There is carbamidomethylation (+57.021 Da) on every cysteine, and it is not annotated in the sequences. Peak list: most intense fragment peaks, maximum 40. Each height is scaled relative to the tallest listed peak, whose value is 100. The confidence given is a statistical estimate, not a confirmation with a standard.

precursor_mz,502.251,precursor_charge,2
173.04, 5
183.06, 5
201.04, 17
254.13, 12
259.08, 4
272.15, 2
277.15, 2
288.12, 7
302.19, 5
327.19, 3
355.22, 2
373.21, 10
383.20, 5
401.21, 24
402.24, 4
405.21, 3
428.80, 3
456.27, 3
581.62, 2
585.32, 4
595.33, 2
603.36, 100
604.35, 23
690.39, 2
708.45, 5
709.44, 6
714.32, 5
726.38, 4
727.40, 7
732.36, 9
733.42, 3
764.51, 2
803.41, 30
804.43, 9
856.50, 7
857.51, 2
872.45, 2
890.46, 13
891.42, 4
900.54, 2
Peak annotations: y2 (277.15); y3 (405.21); y5 (603.36); y5(2+) (302.19); y6 (732.36); y7 (803.41); y8 (890.46); b2 (201.04); b3 (272.15); b4 (401.21); b7 (727.40); b8 (856.50); y2-H2O (259.08); y5-H2O (585.32); y6-H2O (714.32); y8-H2O (872.45); b2-H2O (183.06); b3-H2O (254.13); b4-H2O (383.20); b7-H2O (709.44); a4 (373.21); y5 iso1 (604.35); y6 iso1 (733.42); y7 iso1 (804.43); b8 iso1 (857.51); y8 iso1 (891.42)
Top candidate: ISAEPTKEE
ID confidence: confident, 99%
Monoisotopic mass: 1002.4870 Da
Cleavages seen: 7 of 8
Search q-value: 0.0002
Source protein: Ribonucleoside-diphosphate reductase large chain (cdc22, P36602)
Species: Schizosaccharomyces pombe
Precursor neutral mass: 1002.487 Da

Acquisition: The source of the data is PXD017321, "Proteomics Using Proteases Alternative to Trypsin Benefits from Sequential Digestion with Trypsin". In terms of species, the sample is from Schizosaccharomyces pombe OY26. Sample details: strain: oy26; material: whole cell lysate; extract: in-gel digest with GluC. The proteins were cleaved with Glu-C. The instrument in this experiment was LTQ Orbitrap Elite; ions were fragmented by CID. The fragment scans are low resolution (about ±0.5 m/z).